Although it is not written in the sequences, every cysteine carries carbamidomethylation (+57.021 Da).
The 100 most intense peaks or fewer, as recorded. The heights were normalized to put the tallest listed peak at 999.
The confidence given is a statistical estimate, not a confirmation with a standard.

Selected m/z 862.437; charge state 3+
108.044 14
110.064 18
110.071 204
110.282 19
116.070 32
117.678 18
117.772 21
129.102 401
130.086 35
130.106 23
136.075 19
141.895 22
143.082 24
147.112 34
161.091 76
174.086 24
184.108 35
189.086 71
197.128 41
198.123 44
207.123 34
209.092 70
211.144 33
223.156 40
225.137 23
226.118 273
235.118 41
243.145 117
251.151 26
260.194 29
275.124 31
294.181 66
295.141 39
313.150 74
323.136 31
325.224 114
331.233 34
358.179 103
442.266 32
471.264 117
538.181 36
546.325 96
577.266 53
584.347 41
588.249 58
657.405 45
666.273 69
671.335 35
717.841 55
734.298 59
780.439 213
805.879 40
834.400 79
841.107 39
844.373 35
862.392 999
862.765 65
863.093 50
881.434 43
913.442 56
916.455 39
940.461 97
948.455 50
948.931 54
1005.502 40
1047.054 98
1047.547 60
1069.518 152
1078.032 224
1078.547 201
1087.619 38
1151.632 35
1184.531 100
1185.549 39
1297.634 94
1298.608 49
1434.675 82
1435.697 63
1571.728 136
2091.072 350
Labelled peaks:
- imm H, 110.071
- y1-H2O, 129.102
- y1-NH3, 130.086
- y1-H2O isotope, 130.106
- y1, 147.112
- a2, 161.091
- b2, 189.086
- y2, 260.194
- y3, 331.233
- int. PLM[Oxidation], 358.179
- y4-NH3, 442.266
- int. PLM[Oxidation]I, 471.264
- y5, 546.325
- int. PLM[Oxidation]II, 584.347
- y12++, 717.841
- y7, 780.439
- y14-NH3++, 834.400
- precursor-CH4SO+++, 841.107
- y8, 940.461
- y9, 1069.518
- y18++, 1078.032
- b10-CH4SO, 1087.619
- b10, 1151.632
- y10, 1184.531
- y11, 1297.634
- y12, 1434.675
- y13, 1571.728
- y18-CH4SO, 2091.072
Peptide: TSNKPLM[Oxidation]IIHHLDECPHSQALK
Reliability: 99%
Other contenders: n/a
Cleavages seen: 13 of 21
Neutral mass: 2584.289 Da

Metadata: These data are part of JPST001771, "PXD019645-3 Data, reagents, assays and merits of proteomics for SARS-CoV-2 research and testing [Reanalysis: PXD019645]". The sample: material: cells. The protease used was trypsin. The instrument was Orbitrap Fusion Lumos.